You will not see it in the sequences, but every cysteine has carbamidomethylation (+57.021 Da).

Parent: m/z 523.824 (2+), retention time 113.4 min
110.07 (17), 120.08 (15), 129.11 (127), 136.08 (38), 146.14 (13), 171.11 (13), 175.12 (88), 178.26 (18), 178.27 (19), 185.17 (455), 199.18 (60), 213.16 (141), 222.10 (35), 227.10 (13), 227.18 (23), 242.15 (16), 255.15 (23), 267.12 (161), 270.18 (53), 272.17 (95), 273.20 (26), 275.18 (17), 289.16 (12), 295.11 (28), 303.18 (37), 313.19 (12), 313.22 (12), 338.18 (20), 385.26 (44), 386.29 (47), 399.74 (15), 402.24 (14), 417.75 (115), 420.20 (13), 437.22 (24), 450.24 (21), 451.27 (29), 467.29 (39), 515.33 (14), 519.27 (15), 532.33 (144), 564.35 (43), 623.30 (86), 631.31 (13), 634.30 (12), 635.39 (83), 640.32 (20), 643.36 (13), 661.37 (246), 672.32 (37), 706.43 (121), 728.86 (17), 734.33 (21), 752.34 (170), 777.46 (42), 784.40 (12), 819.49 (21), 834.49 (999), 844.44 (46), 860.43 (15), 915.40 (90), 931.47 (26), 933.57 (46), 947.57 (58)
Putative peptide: VLGAAAIYLR
Certainty: 0.99
Backbone bonds with an ion: 8 of 9 | Protein: Endoribonuclease YbeY (ybeY, Q2KD90) | Protein's organism: Rhizobium etli | Residues the ladder does not order: Y8-L9
Labelled peaks:
imm Y	136.08
int LG	171.11
y_1	175.12
a_2	185.17
b_2	213.16
int LGA	242.15
b_3	270.18
int LGAA	313.19
y_8^2+	417.75
y_3	451.27
y_4	564.35
y_5	635.39
y_6	706.43
y_7	777.46
y_8	834.49
y_9	947.57
Likely interfering peptide: MYEWFDR, charge 2, m/z 523.73; its peaks: b_2 295.11, y_3 437.22, y_4 623.30, y_5 752.34, y_6 915.40

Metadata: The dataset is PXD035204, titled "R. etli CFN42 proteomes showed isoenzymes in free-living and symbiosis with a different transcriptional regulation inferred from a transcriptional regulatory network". Sample: Rhizobium etli CFN 42. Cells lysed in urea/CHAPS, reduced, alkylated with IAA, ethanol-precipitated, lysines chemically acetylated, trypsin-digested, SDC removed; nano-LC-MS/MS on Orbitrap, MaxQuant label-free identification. Recorded for this sample: strain: CFN42; material: bacteroids from root nodules; setting: symbiosis with Phaseolus vulgaris; time: 18 days post-inoculation. Proteolysis was carried out with trypsin. Setup: LTQ, HCD.